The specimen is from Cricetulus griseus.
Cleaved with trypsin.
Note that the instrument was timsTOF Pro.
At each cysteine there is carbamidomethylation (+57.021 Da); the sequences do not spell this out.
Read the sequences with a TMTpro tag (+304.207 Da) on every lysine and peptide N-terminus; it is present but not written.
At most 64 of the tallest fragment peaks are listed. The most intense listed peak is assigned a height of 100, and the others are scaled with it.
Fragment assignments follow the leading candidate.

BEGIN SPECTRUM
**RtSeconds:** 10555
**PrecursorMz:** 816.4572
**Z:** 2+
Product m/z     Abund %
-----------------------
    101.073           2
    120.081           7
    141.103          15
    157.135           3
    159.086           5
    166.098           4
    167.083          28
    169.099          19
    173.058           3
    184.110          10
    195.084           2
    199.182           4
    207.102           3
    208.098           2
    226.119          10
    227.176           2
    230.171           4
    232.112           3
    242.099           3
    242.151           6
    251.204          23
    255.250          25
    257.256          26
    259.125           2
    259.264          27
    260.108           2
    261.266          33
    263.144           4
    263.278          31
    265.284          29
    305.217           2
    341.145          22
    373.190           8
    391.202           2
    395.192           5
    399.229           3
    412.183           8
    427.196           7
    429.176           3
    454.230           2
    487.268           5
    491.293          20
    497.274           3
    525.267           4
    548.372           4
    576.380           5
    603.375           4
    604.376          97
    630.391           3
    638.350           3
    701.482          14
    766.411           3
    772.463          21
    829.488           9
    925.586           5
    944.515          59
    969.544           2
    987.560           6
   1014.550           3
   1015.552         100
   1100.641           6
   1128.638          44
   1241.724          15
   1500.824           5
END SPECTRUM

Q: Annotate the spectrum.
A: {"263.14": "y2", "391.20": "y3", "491.29": "b1", "604.38": "b2", "772.46": "b4", "829.49": "b5", "944.52": "b6", "1015.55": "b7", "1128.64": "b8", "1241.72": "b9", "1500.82": "b11", "373.19": "y3-H2O", "576.38": "a2", "987.56": "a7", "1100.64": "a8", "199.18": "internal LL-CO", "226.12": "internal PAG", "227.18": "internal LL", "232.11": "internal QM-CO", "242.15": "internal LQ", "260.11": "internal QM", "341.15": "internal PAGD", "412.18": "internal PAGDA", "525.27": "internal PAGDAL"}

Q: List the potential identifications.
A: WLPAGDALLQMI
Confidence: very strong